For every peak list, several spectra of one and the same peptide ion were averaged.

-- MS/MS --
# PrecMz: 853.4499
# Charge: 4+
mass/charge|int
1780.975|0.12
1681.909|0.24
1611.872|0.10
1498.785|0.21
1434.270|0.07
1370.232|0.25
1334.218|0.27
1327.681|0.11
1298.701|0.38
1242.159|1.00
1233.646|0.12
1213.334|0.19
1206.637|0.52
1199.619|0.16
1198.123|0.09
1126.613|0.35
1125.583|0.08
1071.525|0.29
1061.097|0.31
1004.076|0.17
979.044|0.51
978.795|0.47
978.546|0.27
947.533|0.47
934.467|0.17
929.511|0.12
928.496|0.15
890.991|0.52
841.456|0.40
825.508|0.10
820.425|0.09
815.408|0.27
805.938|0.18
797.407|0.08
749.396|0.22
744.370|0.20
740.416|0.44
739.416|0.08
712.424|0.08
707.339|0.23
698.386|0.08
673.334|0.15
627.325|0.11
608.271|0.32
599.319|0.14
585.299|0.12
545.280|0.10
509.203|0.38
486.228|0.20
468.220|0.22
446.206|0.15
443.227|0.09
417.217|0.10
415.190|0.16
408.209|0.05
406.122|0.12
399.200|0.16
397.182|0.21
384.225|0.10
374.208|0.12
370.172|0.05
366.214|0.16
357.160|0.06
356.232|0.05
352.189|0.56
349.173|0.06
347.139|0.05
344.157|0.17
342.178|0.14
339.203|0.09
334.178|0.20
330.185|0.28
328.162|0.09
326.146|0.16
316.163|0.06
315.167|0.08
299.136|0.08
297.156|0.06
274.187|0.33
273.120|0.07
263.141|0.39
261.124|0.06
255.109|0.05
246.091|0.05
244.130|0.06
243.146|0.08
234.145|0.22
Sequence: MVVSGAGAAAIAC(+57.02)MNLLVALGLQKHNIVVC(+57.02)DSK
How sure: high
Mods: carbamidomethylation on C13 and carbamidomethylation on C30 | Monoisotopic mass: 3409.7706 Da | From protein: NADP-dependent malic enzyme (maeB, P76558) | Organism: Escherichia coli
Labelled peaks: 1242.159 (y22²⁺) | 1206.637 (y21²⁺) | 890.991 (y16²⁺) | 947.533 (y17²⁺) | 841.456 (y15²⁺) | 509.203 (y4) | 1298.701 (y23²⁺) | 1126.613 (y20²⁺) | 608.271 (y5) | 1061.097 (y19²⁺) | 1071.525 (y9) | 330.185 (b3) | 815.408 (b10) | 1334.218 (y24²⁺) | 1681.909 (y15) | 707.339 (y6) | 234.145 (y2) | 749.396 (y13²⁺) | 744.370 (b9) | 805.938 (y14²⁺) | 1004.076 (y18²⁺) | 934.467 (y8) | 1199.619 (y10) | 673.334 (b8) | 928.496 (b11) | 929.511 (b11 13C) | 1780.975 (y16) | 1233.646 (y22-NH3²⁺) | 406.122 (int C(+57.02)MN) | 1327.681 (y11) | 417.217 (b4) | 545.280 (b6) | 1198.123 (y21-NH3²⁺) | 443.227 (y11³⁺) | 820.425 (y7) | 315.167 (int VSGA) | 273.120 (int SGAG) | 349.173 (y3) | 244.130 (int VSG) | 246.091 (int MN)

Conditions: The sample material stems from Escherichia coli. The technique used to fragment the peptides was HCD.